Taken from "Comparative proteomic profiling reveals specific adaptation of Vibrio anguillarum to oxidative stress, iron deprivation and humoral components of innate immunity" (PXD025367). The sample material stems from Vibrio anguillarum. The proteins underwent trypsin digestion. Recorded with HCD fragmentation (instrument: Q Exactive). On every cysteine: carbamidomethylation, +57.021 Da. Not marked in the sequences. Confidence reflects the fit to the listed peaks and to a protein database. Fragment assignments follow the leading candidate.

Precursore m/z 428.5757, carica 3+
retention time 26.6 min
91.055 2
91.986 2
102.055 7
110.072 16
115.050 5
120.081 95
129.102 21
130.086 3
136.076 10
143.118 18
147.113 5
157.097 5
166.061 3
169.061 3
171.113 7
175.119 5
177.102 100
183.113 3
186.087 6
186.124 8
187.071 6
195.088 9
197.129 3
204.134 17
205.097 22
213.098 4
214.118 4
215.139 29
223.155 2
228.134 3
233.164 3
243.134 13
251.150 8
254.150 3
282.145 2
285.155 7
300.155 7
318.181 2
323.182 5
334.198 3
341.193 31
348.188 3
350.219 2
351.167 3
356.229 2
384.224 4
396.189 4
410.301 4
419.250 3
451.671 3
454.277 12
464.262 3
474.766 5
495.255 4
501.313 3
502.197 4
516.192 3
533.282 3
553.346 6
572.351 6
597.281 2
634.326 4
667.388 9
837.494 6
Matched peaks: 102.055 imm. E, 110.072 imm. H, 120.081 imm. F, 129.102 y1-H2O, 130.086 y1-NH3, 143.118 internal GL-CO, 147.113 y1, 169.061 internal EG-H2O, 171.113 internal GL, 177.102 a2, 186.124 y2-H2O, 187.071 internal EG, 195.088 internal HG, 204.134 y2, 205.097 b2, 214.118 internal NV, 215.139 internal LE-CO, 223.155 internal IH-CO, 228.134 internal LN, 243.134 internal LE, 251.150 internal IH, 282.145 internal LEG-H2O, 285.155 internal GLN, 300.155 internal LEG, 318.181 b3, 323.182 y3-H2O, 334.198 y6^2, 341.193 y3, 350.219 internal VIH, 384.224 internal GLNV, 419.250 y8^2, 454.277 y4, 464.262 internal NVIH, 474.766 y9-H2O^2, 553.346 y5, 667.388 y6, 837.494 y8
Possible identities:
1) GFLEGLNVIHGK	99%
Modified residues: none
Calculated mass: 1282.7034 Da
Mass error: +1.5 ppm
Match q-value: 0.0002
Protein: Alanine dehydrogenase (ald, A0ABD4KGP8)
Protein's organism: Vibrio anguillarum
Order not fixed by the main ion series: G1-F2, G5-L6